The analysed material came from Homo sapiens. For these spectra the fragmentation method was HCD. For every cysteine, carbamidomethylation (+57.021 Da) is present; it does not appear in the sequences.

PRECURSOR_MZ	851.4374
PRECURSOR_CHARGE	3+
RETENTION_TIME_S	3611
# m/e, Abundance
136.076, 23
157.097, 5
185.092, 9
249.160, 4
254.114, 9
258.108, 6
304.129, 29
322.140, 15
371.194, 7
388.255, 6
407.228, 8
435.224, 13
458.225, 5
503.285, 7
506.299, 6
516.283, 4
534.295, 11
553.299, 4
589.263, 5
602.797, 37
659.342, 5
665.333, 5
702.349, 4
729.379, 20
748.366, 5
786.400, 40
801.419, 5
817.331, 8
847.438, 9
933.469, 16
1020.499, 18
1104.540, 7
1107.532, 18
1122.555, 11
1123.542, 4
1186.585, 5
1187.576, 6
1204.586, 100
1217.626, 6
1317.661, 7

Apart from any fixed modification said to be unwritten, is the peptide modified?
No, none to report.

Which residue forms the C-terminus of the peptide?
That is lysine (K).

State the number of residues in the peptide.
Length: 23 residues.

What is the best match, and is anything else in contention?
GTYIVMTVQELLPSSFGPEDLQK
Reliability: high
Next best: nothing close

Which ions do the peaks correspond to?
136.076	immonium Y
157.097	int(PS-CO)
185.092	int(PS)
258.108	int(QE)
304.129	b3-H2O
322.140	b3
371.194	int(QEL)
388.255	y3
407.228	a4
435.224	b4
458.225	int(TVQE)
503.285	y4
506.299	a5
516.283	b5-H2O
534.295	b5
602.797	y11++
659.342	y12++
665.333	b6
729.379	y6
748.366	b7-H2O
786.400	y7
847.438	b8-H2O
933.469	y8
1020.499	y9
1104.540	b10-H2O
1107.532	y10
1122.555	b10
1186.585	y11-H2O
1204.586	y11
1217.626	b11-H2O
1317.661	y12

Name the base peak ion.
m/z 1204.586 is due to y11, that is, the last 11 residues (PSSFGPEDLQK), charge 1+.

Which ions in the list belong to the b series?
b3, b4, b5, b6 and b10.